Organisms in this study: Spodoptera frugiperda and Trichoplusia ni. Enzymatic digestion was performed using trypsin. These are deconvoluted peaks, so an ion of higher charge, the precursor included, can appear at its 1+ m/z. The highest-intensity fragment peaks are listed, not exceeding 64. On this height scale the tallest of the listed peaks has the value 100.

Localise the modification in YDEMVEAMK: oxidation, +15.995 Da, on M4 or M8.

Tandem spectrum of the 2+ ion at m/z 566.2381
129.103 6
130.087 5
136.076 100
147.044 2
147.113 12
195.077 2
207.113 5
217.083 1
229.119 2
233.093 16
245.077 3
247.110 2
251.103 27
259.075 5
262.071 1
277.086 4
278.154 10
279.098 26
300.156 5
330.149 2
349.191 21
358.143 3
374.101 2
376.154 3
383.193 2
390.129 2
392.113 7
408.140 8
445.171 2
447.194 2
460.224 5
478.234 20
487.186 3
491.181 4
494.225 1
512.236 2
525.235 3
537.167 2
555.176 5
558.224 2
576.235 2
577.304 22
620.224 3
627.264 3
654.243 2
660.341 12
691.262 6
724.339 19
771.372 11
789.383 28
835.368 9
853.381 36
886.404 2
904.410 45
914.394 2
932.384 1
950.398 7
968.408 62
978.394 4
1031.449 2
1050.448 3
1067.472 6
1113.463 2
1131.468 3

Ion(s) y3 at 349.191, y4 at 478.234 and y5 at 577.304: match for M4, no match for M8. Modified at M4: YDEM[Oxidation]VEAMK.

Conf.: almost certain
Annotated peaks:
| m/z | ion |
|---|---|
| 147.113 | y1 |
| 278.154 | y2 |
| 349.191 | y3 |
| 478.234 | y4 |
| 577.304 | y5 |
| 724.339 | y6 |
| 853.381 | y7 |
| 968.408 | y8 |
| 279.098 | b2 |
| 408.140 | b3 |
| 555.176 | b4 |
| 654.243 | b5 |
| 129.103 | y1-H2O |
| 130.087 | y1-NH3 |
| 460.224 | y4-H2O |
| 660.341 | y6-CH4SO |
| 789.383 | y7-CH4SO |
| 835.368 | y7-H2O |
| 904.410 | y8-CH4SO |
| 950.398 | y8-H2O |
| 390.129 | b3-H2O |
| 491.181 | b4-CH4SO |
| 537.167 | b4-H2O |
| 251.103 | a2 |
| 1131.468 | precursor |
| 217.083 | internal DE-CO |
| 229.119 | internal VE |
| 245.077 | internal DE |
| 247.110 | internal M[Oxidation]V |
| 259.075 | internal EM[Oxidation]-H2O |
| 277.086 | internal EM[Oxidation] |
| 300.156 | internal VEA |
| 358.143 | internal EM[Oxidation]V-H2O |
| 374.101 | internal DEM[Oxidation]-H2O |
| 376.154 | internal EM[Oxidation]V |
| 392.113 | internal DEM[Oxidation] |
| 447.194 | internal M[Oxidation]VEA |
| 136.076 | imm(Y) |